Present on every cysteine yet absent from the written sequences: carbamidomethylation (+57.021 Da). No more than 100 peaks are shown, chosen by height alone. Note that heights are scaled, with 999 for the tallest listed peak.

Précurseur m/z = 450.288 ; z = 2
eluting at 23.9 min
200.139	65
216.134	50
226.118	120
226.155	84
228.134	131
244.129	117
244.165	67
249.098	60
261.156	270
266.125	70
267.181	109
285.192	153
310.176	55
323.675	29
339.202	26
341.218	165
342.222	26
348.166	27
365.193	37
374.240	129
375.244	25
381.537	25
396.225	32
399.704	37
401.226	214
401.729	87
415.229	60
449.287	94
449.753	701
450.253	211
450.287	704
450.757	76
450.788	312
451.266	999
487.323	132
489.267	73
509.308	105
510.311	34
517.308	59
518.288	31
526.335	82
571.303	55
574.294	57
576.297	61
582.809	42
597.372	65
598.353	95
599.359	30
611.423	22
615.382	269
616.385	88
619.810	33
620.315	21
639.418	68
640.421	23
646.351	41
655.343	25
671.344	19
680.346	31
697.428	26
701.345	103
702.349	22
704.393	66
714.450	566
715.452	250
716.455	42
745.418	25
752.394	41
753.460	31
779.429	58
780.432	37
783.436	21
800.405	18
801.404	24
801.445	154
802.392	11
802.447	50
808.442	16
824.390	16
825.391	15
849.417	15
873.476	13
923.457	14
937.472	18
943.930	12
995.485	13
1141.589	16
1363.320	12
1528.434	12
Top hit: GKVQIINK, confident, 99%
Modified residues: none | Chemical formula: C40H74N12O11 | Monoisotopic mass: 898.5600 Da | From protein: Microtubule-associated protein tau (MAPT, P10636) | Species: Homo sapiens | Precursor neutral mass: 898.561 Da
Fragment assignments:
m/z 200.139: int(VQ-CO)
m/z 228.134: int(VQ)
m/z 244.129: y2-NH3
m/z 244.165: y4++
m/z 261.156: y2
m/z 267.181: b3-H2O
m/z 285.192: b3
m/z 341.218: int(VQI)
m/z 342.222: int(VQI) isotope
m/z 374.240: y3
m/z 375.244: y3 isotope
m/z 396.225: b4-NH3
m/z 450.287: prec++
m/z 450.788: prec++ isotope
m/z 487.323: y4
m/z 509.308: b5-NH3
m/z 510.311: b5-NH3 isotope
m/z 526.335: b5
m/z 598.353: y5-NH3
m/z 599.359: y5-NH3 isotope
m/z 611.423: a6
m/z 615.382: y5
m/z 616.385: y5 isotope
m/z 639.418: b6
m/z 640.421: b6 isotope
m/z 697.428: y6-NH3
m/z 714.450: y6
m/z 715.452: y6 isotope
m/z 716.455: y6 2nd isotope
m/z 753.460: b7

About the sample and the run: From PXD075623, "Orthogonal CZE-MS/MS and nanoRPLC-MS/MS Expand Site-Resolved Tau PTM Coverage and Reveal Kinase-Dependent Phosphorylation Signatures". The sample material stems from Homo sapiens. FASP digestion: DTT reduction, iodoacetamide alkylation, overnight trypsin; CZE-MS/MS or nanoRPLC (C18, 70 min gradient) coupled to Orbitrap Exploris 480, DDA; search with variable phosphorylation, ptmRS localization. Digestion: trypsin. Instrument: Orbitrap Exploris 480, HCD.